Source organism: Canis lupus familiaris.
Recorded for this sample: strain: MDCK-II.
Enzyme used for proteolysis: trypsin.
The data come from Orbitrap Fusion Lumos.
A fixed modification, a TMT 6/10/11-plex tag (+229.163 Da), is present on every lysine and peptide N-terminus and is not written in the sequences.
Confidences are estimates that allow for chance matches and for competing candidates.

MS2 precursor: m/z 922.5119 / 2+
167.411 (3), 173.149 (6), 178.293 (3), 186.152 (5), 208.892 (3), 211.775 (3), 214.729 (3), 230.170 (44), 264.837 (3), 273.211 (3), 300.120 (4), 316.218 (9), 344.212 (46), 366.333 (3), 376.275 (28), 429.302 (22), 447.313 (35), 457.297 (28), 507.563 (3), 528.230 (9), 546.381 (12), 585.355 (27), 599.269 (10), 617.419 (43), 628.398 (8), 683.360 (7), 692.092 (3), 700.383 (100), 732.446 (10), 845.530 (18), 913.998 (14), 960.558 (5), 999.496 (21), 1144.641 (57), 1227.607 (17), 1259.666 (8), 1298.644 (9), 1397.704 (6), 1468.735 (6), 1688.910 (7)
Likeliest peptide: NIQDPSDLDAVAK, probability 99%
Modifications: only the fixed ones; Matched intensity: 91%; Cleavages seen: 11 of 12; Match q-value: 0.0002; Measured neutral mass: 1843.009 Da; Order not fixed by the main ion series: P5-S6
What each peak is:
230.170  cleaved tag
300.120  internal-DPS
316.218  a1
344.212  b1
376.275  y1
429.302  a2
447.313  y2
457.297  b2
528.230  internal-PSDLD
546.381  y3
585.355  b3
599.269  internal-PSDLDA
617.419  y4
683.360  b4-NH3
700.383  b4
732.446  y5
845.530  y6
913.998  prec-NH3++
960.558  y7
999.496  b7
1144.641  y9
1227.607  b9
1259.666  y10
1298.644  b10
1397.704  b11
1468.735  b12